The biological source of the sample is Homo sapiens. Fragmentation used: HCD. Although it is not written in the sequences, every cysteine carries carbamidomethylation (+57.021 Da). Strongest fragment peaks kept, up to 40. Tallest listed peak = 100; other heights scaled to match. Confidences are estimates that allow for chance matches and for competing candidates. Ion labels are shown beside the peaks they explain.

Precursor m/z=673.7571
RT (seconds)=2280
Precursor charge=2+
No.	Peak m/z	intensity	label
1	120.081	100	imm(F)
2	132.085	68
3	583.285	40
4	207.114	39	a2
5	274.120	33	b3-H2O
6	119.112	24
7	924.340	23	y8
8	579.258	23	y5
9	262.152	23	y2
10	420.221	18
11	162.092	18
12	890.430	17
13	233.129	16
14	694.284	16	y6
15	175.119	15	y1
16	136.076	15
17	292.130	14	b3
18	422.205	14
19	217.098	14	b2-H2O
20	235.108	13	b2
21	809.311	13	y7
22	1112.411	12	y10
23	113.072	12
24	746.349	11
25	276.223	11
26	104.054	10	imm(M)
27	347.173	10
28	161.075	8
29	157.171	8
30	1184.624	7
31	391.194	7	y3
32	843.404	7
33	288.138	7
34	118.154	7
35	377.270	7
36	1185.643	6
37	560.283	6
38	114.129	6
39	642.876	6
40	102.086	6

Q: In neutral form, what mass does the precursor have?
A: 1345.500 Da, which is the difference m/z − 1.00728 multiplied by 2.

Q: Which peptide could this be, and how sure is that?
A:
1) FSGMDDDGMESR - secure, 99%

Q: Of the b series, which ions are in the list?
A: b2 and b3.